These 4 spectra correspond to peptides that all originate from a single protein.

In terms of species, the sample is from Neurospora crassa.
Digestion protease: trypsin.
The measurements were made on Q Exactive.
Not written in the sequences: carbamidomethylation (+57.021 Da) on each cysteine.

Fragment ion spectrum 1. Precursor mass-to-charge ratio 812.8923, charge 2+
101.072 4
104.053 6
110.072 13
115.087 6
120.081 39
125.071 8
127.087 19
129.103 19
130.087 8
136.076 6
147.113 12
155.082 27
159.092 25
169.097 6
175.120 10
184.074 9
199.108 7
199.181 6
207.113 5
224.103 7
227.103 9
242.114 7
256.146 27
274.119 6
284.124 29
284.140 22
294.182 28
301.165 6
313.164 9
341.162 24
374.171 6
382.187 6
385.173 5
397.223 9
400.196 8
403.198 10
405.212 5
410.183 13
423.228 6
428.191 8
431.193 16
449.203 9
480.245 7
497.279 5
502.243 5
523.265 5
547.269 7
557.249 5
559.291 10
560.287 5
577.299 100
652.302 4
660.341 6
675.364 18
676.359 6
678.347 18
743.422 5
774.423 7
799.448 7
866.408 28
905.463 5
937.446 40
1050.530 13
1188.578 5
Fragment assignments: 104.053 [imm(M)], 120.081 [imm(F)], 127.087 [GP-CO internal], 129.103 [y_1-H2O], 130.087 [y_1-NH3], 147.113 [y_1], 155.082 [GP internal], 159.092 [imm(W)], 199.108 [TP internal], 207.113 [a_2], 224.103 [SGP-H2O internal], 242.114 [SGP internal], 256.146 [PW-CO internal], 274.119 [b_3-H2O], 284.124 [PGE internal], 284.140 [PW internal], 294.182 [y_2], 341.162 [GPW internal], 385.173 [TPGE internal], 397.223 [PWL internal], 405.212 [y_3-H2O], 423.228 [y_3], 428.191 [SGPW internal], 431.193 [PGEF internal], 480.245 [y_4], 557.249 [b_5-H2O], 559.291 [y_5-H2O], 577.299 [y_5], 660.341 [y_6-H2O], 678.347 [y_6], 866.408 [y_8], 937.446 [y_9], 1050.530 [y_10]
Sequences that fit:
  FSGPWLAGMTPGEFK [99%]

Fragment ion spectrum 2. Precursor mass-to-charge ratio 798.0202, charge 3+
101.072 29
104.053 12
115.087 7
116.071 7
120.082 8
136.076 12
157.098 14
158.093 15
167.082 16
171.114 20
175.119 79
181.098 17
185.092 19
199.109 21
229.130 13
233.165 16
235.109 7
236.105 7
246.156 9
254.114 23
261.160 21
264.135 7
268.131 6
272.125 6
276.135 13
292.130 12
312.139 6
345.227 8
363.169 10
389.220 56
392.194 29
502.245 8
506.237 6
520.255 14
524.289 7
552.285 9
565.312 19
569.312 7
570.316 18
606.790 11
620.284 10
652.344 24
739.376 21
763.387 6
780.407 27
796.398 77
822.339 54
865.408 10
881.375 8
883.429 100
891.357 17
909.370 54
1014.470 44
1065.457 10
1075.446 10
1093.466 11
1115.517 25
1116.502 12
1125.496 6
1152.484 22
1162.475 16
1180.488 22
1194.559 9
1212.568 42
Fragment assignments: 104.053 [imm(M)], 136.076 [imm(Y)], 157.098 [SP-CO internal], 158.093 [y_1-NH3], 167.082 [SP-H2O internal], 171.114 [GL internal], 175.119 [y_1], 181.098 [PT-H2O internal], 185.092 [SP internal], 199.109 [PT internal], 254.114 [SPS-H2O internal], 272.125 [SPS internal], 345.227 [y_3], 506.237 [b_4], 565.312 [y_5], 606.790 [y_12^2], 620.284 [b_5], 652.344 [y_6], 739.376 [y_7], 796.398 [y_8], 822.339 [b_7], 881.375 [a_8], 883.429 [y_9], 891.357 [b_8-H2O], 909.370 [b_8], 1014.470 [y_10], 1065.457 [a_10], 1075.446 [b_10-H2O], 1093.466 [b_10], 1115.517 [y_11], 1162.475 [b_11-H2O], 1180.488 [b_11], 1194.559 [y_12-H2O], 1212.568 [y_12]
Sequences that fit:
  GRYENSDSPSSPTMSGSSGYGLR [99%]

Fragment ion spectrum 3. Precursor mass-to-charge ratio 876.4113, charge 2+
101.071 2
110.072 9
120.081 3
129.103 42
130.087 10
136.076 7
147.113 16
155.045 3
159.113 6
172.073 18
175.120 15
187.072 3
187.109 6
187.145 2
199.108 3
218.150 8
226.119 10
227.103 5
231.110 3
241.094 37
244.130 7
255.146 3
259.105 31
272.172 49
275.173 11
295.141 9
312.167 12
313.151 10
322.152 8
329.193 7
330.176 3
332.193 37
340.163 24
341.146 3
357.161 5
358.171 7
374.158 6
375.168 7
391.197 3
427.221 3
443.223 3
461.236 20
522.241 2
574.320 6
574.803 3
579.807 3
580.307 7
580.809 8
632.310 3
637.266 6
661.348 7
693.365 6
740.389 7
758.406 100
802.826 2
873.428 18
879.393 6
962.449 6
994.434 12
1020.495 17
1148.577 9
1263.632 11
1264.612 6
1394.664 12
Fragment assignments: 120.081 [imm(F)], 129.103 [y_1-H2O], 130.087 [y_1-NH3], 147.113 [y_1], 155.045 [b_2-NH3], 159.113 [SV-CO internal], 172.073 [b_2], 187.072 [EG internal], 187.109 [SV internal], 218.150 [y_2], 231.110 [a_3], 241.094 [b_3-H2O], 244.130 [DK internal], 259.105 [b_3], 275.173 [y_3], 330.176 [a_4], 332.193 [y_4], 340.163 [b_4-H2O], 341.146 [b_4-NH3], 358.171 [b_4], 375.168 [MDK internal], 391.197 [DKF internal], 427.221 [PSIE internal], 443.223 [y_5-H2O], 461.236 [y_5], 522.241 [MDKF internal], 574.320 [y_6], 574.803 [y_11^2], 632.310 [y_12^2], 661.348 [y_7], 740.389 [y_8-H2O], 758.406 [y_8], 873.428 [y_9], 879.393 [b_8], 994.434 [b_9], 1020.495 [y_10], 1148.577 [y_11], 1263.632 [y_12], 1394.664 [y_13]
Sequences that fit:
  GNSVMDKFDPSIEGGAK [90%]

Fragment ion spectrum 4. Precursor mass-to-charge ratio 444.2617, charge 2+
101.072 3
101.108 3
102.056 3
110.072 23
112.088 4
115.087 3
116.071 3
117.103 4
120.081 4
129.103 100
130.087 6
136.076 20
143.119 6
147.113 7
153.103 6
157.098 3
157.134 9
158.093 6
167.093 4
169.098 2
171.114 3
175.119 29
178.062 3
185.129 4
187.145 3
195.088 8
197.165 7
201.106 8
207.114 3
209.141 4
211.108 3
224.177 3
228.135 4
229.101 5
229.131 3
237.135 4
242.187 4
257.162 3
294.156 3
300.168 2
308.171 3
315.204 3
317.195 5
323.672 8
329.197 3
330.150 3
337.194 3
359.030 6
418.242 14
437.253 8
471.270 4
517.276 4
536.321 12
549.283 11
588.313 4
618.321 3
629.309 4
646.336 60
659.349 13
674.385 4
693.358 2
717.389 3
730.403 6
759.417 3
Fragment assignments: 101.108 [a_1], 112.088 [imm(R-NH3)], 158.093 [y_1-NH3], 175.119 [y_1], 224.177 [b_2-H2O], 229.131 [y_2-NH3], 242.187 [b_2], 300.168 [y_3-NH3], 317.195 [y_3], 323.672 [y_6^2], 330.150 [PMT internal], 418.242 [y_4], 549.283 [y_5], 629.309 [y_6-NH3], 646.336 [y_6], 759.417 [y_7]
Sequences that fit:
  KIPMTAAR [99%]

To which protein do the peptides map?
Small ribosomal subunit protein bS1m (mrp51, A7UWX2).

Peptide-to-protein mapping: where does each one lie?
FSGPWLAGMTPGEFK (163-177), GNSVMDKFDPSIEGGAK (366-382), KIPMTAAR (438-445), GRYENSDSPSSPTMSGSSGYGLR (448-470).

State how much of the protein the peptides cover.
63/470 residues (13%).